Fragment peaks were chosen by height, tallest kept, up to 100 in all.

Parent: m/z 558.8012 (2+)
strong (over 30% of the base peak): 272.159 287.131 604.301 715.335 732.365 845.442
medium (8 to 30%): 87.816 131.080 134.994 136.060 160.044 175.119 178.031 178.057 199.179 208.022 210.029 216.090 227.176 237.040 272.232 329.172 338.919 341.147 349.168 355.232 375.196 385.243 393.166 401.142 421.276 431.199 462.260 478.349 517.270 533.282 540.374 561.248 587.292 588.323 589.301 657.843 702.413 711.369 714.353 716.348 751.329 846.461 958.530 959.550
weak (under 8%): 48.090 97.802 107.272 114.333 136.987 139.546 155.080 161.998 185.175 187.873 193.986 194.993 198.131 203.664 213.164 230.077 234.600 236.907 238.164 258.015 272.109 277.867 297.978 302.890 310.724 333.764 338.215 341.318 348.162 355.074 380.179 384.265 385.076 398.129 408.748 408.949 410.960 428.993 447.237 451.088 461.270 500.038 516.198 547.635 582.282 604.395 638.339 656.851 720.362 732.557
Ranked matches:
1) SALLQSAAAER, probability 99%
Mass error: -5.0 ppm
Bonds covered: 7 of 10
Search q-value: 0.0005
Protein's organism: Chlamydomonas reinhardtii
Fragment assignments:
- 131.080: a2
- 175.119: y1
- 272.159: b3
- 287.131: y2-NH3
- 355.232: int LLQ
- 375.196: y3
- 385.243: b4
- 517.270: y5
- 604.301: y6
- 714.353: y7-H2O
- 715.335: y7-NH3
- 732.365: y7
- 845.442: y8
- 958.530: y9

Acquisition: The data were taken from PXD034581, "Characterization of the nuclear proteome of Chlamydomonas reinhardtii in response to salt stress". The biological material was derived from Chlamydomonas reinhardtii. The study examines how the green alga Chlamydomonas reinhardtii adapts to moderate salt stress, which raises neutral lipid content without slowing growth. Exponential-phase cultures were given 0.1 M NaCl or plain TAP medium for 24 hours, and the nuclear proteome was compared in three biological replicates per condition. Experimental condition: strain: CC-503 cw92 mt+; material: cells; extract: nuclear proteins; medium: TAP medium; time: 24 h. Enzyme used for proteolysis: trypsin. Data were collected on maXis.